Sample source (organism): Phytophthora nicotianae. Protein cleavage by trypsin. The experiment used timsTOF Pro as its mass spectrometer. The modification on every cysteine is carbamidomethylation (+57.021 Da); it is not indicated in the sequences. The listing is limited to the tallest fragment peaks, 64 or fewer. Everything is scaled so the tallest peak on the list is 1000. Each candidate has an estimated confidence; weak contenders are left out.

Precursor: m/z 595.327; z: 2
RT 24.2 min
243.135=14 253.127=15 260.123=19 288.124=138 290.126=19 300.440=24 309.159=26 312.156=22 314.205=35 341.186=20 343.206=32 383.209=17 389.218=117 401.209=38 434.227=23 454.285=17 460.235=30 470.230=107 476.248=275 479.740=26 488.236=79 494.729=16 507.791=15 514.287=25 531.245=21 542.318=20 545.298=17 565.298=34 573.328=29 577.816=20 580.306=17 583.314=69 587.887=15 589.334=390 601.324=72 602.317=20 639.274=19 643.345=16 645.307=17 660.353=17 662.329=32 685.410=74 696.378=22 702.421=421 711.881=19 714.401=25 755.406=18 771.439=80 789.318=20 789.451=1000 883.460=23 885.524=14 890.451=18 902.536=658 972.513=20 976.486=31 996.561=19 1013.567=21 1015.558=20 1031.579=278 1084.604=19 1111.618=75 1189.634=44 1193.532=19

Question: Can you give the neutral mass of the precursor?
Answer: Multiplying (m/z − 1.00728) by 2 gives a neutral mass of 1188.639 Da.

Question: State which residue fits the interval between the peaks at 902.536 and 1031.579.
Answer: Spacing 129.043 -> glutamate (E), residue mass 129.043.

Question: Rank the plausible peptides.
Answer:
* SAELSLLSGNAK (confidence 0.99)

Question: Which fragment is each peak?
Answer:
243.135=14 [int. EL] 253.127=15 [none] 260.123=19 [a3+] 288.124=138 [b3+] 290.126=19 [none] 300.440=24 [none] 309.159=26 [none] 312.156=22 [none] 314.205=35 [none] 341.186=20 [none] 343.206=32 [y7-NH3++] 383.209=17 [none] 389.218=117 [y4+] 401.209=38 [b4+] 434.227=23 [none] 454.285=17 [none] 460.235=30 [none] 470.230=107 [b5-H2O+] 476.248=275 [y5+] 479.740=26 [none] 488.236=79 [b5+] 494.729=16 [none] 507.791=15 [none] 514.287=25 [none] 531.245=21 [none] 542.318=20 [none] 545.298=17 [none] 565.298=34 [none] 573.328=29 [a6+] 577.816=20 [none] 580.306=17 [none] 583.314=69 [b6-H2O+] 587.887=15 [none] 589.334=390 [y6+] 601.324=72 [b6+] 602.317=20 [none] 639.274=19 [none] 643.345=16 [none] 645.307=17 [none] 660.353=17 [none] 662.329=32 [none] 685.410=74 [none] 696.378=22 [none] 702.421=421 [y7+] 711.881=19 [none] 714.401=25 [b7+] 755.406=18 [none] 771.439=80 [y8-H2O+] 789.318=20 [none] 789.451=1000 [y8+] 883.460=23 [none] 885.524=14 [y9-NH3+] 890.451=18 [none] 902.536=658 [y9+] 972.513=20 [b10+] 976.486=31 [none] 996.561=19 [none] 1013.567=21 [y10-H2O+] 1015.558=20 [none] 1031.579=278 [y10+] 1084.604=19 [y11-H2O+] 1111.618=75 [none] 1189.634=44 [none] 1193.532=19 [none]